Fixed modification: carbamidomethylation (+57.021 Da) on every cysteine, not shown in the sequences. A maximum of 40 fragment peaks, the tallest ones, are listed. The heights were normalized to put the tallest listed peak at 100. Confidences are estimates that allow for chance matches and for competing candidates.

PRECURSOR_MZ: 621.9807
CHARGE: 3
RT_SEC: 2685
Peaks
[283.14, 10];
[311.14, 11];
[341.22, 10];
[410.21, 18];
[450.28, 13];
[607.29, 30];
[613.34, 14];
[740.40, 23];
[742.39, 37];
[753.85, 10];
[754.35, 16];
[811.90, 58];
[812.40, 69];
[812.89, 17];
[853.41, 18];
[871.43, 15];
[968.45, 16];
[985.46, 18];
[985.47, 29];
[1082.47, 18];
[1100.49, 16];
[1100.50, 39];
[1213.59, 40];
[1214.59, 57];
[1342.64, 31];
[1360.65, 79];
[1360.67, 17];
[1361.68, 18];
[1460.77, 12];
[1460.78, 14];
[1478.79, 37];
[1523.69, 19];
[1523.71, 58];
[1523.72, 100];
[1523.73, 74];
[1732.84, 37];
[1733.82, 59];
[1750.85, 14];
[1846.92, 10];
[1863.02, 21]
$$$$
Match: LQVYFIDNEEYFKR [confident, 99%]
Modifications: none
Error: -0.0 ppm
Intensity explained: 71%
Cleavages seen: 11 of 13
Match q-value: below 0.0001
Protein match: starch synthase (D1631_15570, A0A3M7LAJ4)
Taxon: Chryseobacterium nematophagum
Order not fixed by the main ion series: F12-R14
Marked peaks: y3 = 450.28 | y4 = 613.34 | y5 = 742.39 | y6 = 871.43 | y7 = 985.47 | y8 = 1100.50 | y9 = 1213.59 | y9^2+ = 607.29 | y10 = 1360.65 | y11 = 1523.72 | y12^2+ = 811.90 | y13 = 1750.85 | b3 = 341.22 | y6-H2O = 853.41 | y7-NH3 = 968.45 | y8-H2O = 1082.47 | y10-H2O = 1342.64 | y11-NH3^2+ = 753.85 | y13-H2O = 1732.84 | y13-NH3 = 1733.82 | internal YF-CO = 283.14 | internal YF = 311.14 | internal VYF = 410.21 | y11-NH3^2+ 13C = 754.35 | y12^2+ 13C = 812.40 | y9 13C = 1214.59

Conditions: The sample was prepared from Chryseobacterium nematophagum. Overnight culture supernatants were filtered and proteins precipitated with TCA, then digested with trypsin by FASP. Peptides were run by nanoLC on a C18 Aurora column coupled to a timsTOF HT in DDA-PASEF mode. Protein cleavage by trypsin. The instrument in this experiment was timsTOF HT.